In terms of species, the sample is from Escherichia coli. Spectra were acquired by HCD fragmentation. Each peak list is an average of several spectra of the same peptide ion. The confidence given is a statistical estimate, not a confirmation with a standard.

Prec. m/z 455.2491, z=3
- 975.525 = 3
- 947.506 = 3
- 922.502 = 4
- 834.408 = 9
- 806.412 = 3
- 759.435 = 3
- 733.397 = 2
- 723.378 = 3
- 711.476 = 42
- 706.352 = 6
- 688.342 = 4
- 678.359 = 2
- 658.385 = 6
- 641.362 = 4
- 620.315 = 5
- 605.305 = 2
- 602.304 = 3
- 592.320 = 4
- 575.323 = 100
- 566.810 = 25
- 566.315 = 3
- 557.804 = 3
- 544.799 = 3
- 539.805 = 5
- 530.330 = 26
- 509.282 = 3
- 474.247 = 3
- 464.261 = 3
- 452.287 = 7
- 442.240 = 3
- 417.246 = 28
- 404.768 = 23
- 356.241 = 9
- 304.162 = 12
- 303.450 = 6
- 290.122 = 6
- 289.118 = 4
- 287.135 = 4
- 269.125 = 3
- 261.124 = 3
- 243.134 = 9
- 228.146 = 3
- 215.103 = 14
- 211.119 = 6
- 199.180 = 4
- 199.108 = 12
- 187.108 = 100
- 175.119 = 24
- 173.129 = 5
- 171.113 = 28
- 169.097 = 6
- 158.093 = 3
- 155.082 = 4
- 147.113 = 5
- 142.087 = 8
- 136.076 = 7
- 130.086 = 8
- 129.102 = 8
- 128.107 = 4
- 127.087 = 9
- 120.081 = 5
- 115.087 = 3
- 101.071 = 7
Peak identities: 101.071 imm Q | 136.076 imm Y | 158.093 y1-NH3 | 171.113 int. VA | 175.119 y1 | 187.108 a2 | 215.103 b2 | 228.146 int. AR | 243.134 int. IE | 287.135 y2-NH3 | 304.162 y2 | 417.246 y3 | 442.240 b4 | 474.247 b8++ | 530.330 y4 | 539.805 y8++ | 566.315 y9-H2O++ | 566.810 y9-NH3++ | 575.323 y9++ | 605.305 b5 | 641.362 y5-NH3 | 658.385 y5 | 678.359 a6 | 688.342 b6-H2O | 706.352 b6 | 759.435 y6 | 806.412 a7 | 834.408 b7 | 922.502 y7
Match: DVARYTQLIER
Match confidence: 0.99
Modified residues: none; Chemical formula: C59H98N18O19; Calculated monoisotopic mass: 1362.7256 Da; Intensity explained: 67%; Bonds covered: 9 of 10; From protein: Small ribosomal subunit protein uS15 (rpsO, P0ADZ4); Species: Escherichia coli